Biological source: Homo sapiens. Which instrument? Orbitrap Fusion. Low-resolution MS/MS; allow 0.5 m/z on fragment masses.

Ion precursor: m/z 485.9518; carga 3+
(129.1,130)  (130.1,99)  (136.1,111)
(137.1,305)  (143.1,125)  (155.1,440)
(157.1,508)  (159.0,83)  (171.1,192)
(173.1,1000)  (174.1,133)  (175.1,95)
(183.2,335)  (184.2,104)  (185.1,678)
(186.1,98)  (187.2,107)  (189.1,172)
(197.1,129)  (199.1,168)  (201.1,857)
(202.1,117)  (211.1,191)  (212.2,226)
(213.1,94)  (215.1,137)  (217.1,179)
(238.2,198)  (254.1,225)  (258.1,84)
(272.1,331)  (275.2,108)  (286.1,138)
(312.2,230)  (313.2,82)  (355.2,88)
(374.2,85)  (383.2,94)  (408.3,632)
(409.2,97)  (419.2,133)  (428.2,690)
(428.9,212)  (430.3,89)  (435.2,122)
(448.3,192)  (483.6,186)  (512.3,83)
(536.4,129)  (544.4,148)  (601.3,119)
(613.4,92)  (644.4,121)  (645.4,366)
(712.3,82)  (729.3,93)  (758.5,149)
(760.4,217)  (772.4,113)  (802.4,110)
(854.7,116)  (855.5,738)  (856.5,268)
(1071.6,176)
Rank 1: AEALSEPLTK(+8)PVGK(+8)
Certainty: 99%
Mods: a heavy SILAC label on K10 and a heavy SILAC label on K14 | Precursor error: +1.4 ppm | Protein match: Calpain-7 (CAPN7, Q9Y6W3) | Protein's organism: Homo sapiens | Neutral mass: 1454.834 Da
Assignments:
(129.1,130)[?]  (130.1,99)[?]  (136.1,111)[?]
(137.1,305)[y1-H2O]  (143.1,125)[?]  (155.1,440)[y1]
(157.1,508)[?]  (159.0,83)[?]  (171.1,192)[?]
(173.1,1000)[a2]  (174.1,133)[?]  (175.1,95)[?]
(183.2,335)[b2-H2O]  (184.2,104)[?]  (185.1,678)[?]
(186.1,98)[?]  (187.2,107)[?]  (189.1,172)[?]
(197.1,129)[?]  (199.1,168)[?]  (201.1,857)[b2]
(202.1,117)[?]  (211.1,191)[?]  (212.2,226)[y2]
(213.1,94)[?]  (215.1,137)[?]  (217.1,179)[?]
(238.2,198)[?]  (254.1,225)[b3-H2O]  (258.1,84)[?]
(272.1,331)[b3]  (275.2,108)[?]  (286.1,138)[?]
(312.2,230)[?]  (313.2,82)[?]  (355.2,88)[?]
(374.2,85)[?]  (383.2,94)[?]  (408.3,632)[y4]
(409.2,97)[y4 iso1]  (419.2,133)[?]  (428.2,690)[y8++]
(428.9,212)[?]  (430.3,89)[?]  (435.2,122)[?]
(448.3,192)[?]  (483.6,186)[?]  (512.3,83)[?]
(536.4,129)[y10++]  (544.4,148)[y5]  (601.3,119)[b6]
(613.4,92)[?]  (644.4,121)[?]  (645.4,366)[y6]
(712.3,82)[?]  (729.3,93)[?]  (758.5,149)[y7]
(760.4,217)[?]  (772.4,113)[?]  (802.4,110)[?]
(854.7,116)[?]  (855.5,738)[y8]  (856.5,268)[y8 iso1]
(1071.6,176)[y10]